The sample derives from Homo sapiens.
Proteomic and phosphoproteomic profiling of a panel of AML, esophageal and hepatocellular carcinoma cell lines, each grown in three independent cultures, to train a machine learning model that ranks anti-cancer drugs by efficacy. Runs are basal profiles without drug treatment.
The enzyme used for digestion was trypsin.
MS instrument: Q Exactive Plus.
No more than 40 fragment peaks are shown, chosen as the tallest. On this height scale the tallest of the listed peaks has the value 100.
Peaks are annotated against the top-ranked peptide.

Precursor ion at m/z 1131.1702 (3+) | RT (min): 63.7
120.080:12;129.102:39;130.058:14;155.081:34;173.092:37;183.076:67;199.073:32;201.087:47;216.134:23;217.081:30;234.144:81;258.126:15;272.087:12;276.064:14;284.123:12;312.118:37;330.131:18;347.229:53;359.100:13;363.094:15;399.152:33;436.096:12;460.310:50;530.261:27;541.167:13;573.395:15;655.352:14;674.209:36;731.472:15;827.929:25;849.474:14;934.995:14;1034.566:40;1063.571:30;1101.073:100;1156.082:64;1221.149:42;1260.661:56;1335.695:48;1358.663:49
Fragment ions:
y2 +SK: 234.14
y3 +I: 347.23
y4 +L: 460.31
y5 +L: 573.40
y7 +GT: 731.47
y11: 1063.57
y15: 1335.70
b2 +EA: 201.09
b3 +E: 330.13
y1-H2O: 129.10
y2-H2O: 216.13
y14-H2O: 1260.66
y18-H3PO4++: 827.93
y20-H3PO4++: 935.00
y23-H3PO4++: 1101.07
b2-H2O: 183.08
b3-H2O: 312.12
b4-H2O: 399.15
b6-H2O: 674.21
a2: 173.09
int ES-H2O: 199.07
int ES: 217.08
int C[+57.0215]D: 276.06
int SC[+57.0215]D: 363.09
int C[+57.0215]DC[+57.0215]: 436.10
imm F: 120.08
Assignment: EAESC[+57.0215]DC[+57.0215]LQGFQLTHS[+79.9663]LGGGTGSGMGTLLISK
Match confidence: moderate
Close rivals: EAESC[+57.0215]DC[+57.0215]LQGFQLTHSLGGGT[+79.9663]GSGMGTLLISK - very low; EAESC[+57.0215]DC[+57.0215]LQGFQLTHSLGGGT[+79.9663]GSGMGTLLLSK - very low
Measured neutral mass: 3390.489 Da